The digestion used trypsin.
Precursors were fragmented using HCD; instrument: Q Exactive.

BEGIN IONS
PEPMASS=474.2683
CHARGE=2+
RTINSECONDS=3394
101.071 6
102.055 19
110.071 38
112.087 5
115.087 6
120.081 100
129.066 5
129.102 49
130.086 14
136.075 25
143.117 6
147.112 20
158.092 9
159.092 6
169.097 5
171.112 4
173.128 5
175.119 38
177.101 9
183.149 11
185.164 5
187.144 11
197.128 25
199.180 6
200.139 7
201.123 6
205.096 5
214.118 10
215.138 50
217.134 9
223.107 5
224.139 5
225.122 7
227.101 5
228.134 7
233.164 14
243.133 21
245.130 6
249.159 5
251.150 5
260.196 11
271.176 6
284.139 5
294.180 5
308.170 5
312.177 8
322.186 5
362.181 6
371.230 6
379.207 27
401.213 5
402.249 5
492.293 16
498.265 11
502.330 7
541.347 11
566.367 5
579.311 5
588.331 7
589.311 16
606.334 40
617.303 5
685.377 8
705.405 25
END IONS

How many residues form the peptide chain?
Residue count: 8.

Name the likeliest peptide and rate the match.
ELVNLGFR
Probability: 99%

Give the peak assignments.
102.06 is a1, 112.09 is imm. R-17, 120.08 is imm. F, 143.12 is LG-28 internal, 158.09 is y1-17, 171.11 is LG internal, 175.12 is y1, 177.10 is GF-28 internal, 200.14 is NL-28 internal, 205.10 is GF internal, 214.12 is VN internal, 215.14 is a2, 225.12 is b2-18, 228.13 is NL internal, 243.13 is b2, 322.19 is y2, 362.18 is y3-17, 379.21 is y3, 492.29 is y4, 589.31 is y5-17, 606.33 is y5, 705.41 is y6

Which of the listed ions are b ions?
b2.

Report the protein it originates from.
RNA helicase aquarius (salsa, Q7KSN8), residues 1064 to 1071.